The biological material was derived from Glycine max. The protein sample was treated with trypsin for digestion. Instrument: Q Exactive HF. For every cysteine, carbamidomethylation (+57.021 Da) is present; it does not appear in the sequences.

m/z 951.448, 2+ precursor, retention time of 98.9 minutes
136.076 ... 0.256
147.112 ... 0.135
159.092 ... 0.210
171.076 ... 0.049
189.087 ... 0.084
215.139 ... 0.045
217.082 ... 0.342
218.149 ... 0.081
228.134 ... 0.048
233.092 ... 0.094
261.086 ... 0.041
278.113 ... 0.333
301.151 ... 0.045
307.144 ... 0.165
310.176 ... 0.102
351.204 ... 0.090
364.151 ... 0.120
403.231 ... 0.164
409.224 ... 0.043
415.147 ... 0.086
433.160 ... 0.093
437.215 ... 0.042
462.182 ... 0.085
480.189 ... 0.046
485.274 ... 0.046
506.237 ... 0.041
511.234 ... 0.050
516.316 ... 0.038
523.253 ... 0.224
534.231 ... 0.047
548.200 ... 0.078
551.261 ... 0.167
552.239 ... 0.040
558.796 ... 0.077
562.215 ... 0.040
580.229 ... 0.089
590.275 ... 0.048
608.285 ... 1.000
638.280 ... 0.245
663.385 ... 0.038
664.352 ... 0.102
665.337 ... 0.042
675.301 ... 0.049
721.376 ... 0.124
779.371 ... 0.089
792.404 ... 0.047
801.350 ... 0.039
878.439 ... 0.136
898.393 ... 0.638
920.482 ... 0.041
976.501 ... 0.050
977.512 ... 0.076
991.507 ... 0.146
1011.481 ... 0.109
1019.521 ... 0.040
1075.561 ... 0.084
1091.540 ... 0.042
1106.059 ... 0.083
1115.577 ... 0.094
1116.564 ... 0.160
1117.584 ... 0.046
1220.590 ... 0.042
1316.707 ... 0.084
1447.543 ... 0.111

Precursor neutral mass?
Neutral mass: 1900.881 Da; formula: (m/z − 1.00728) × 2.

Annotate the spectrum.
136.08 is imm. Y | 147.11 is y1 | 261.09 is b2-NH3 | 278.11 is b2 | 307.14 is y2 | 462.18 is internal-PGFC | 511.23 is y4 | 608.29 is y5 | 721.38 is y6 | 792.40 is y7 | 920.48 is y8 | 991.51 is y9

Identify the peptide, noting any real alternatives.
YNINDQYAQALPGFCK
ID confidence: 0.99
Alternatives: n/a
Probably co-isolated: LSGGVAVIQVGAQTETELK, charge 2, m/z 950.52; its peaks: 485.27 is b6 | 976.50 is y9 | 1075.56 is y10 | 1316.71 is y12